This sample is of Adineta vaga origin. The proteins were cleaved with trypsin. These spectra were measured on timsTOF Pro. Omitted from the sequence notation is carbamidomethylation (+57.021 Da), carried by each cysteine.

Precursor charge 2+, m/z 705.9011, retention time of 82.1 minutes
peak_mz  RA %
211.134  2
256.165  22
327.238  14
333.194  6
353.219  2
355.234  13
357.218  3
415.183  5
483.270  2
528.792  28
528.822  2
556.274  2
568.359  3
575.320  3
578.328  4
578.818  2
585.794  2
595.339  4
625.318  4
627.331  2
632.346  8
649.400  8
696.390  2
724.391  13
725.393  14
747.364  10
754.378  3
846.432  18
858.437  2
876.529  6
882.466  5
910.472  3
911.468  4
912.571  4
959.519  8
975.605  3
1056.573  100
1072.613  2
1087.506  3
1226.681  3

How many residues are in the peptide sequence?
It has 13 residues.

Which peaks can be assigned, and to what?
{"y2 +WK": 333.194, "y4 +LE": 575.320, "y5 +G": 632.346, "y6 +D": 747.364, "y7 +V": 846.432, "y8 +I": 959.519, "y9 +P": 1056.573, "y9++": 528.792, "y10++ +V": 578.328, "y11 +A": 1226.681, "b3 +ALA": 256.165, "b4 +V": 355.234, "a4": 327.238, "DGLE internal": 415.183}

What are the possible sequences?
1) ALAVPIVDGLEWK (99%)

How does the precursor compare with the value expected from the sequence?
Expected m/z 705.9032; deviation -3.0 ppm.

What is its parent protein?
Polypeptide N-acetylgalactosaminyltransferase (EDS130_LOCUS3703, A0A813T7N0, Adineta ricciae), residues 246 to 258 (other genes whose proteins hold it: 6).

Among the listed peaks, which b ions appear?
b3 and b4.